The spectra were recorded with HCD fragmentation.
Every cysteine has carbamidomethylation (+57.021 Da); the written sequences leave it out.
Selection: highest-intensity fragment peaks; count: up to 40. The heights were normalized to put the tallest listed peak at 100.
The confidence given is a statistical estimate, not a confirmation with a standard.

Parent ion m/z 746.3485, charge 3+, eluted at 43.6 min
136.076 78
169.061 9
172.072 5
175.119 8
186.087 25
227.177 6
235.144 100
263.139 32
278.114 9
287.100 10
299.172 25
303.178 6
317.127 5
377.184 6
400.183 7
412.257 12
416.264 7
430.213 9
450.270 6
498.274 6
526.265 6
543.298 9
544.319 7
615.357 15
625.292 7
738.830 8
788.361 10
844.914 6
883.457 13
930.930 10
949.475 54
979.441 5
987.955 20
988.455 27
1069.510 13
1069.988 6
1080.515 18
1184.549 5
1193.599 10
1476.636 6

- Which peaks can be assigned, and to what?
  {"Y immonium": 136.076, "internal-NG": 172.072, "y1": 175.119, "a2": 235.144, "b2": 263.139, "internal-YN": 278.114, "internal-NGD": 287.100, "y2": 303.178, "b3": 377.184, "internal-NGDL": 400.183, "y3": 416.264, "y9-H2O^2": 526.265, "y4": 544.319, "y5": 615.357, "y12^2": 738.830, "y13^2": 788.361, "y14^2": 844.914, "y7": 883.457, "y16^2": 930.930, "y17-NH3^2": 979.441, "y17^2": 987.955, "y17^2 isotope": 988.455, "y9": 1069.510, "y10": 1184.549, "y12": 1476.636}

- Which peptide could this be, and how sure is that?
  1. VYNGDLVEYDADHMAQLQR | 99%

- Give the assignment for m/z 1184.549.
  For m/z 1184.549, the assignment is y10: the last 10 residues (DADHMAQLQR), charge 1+.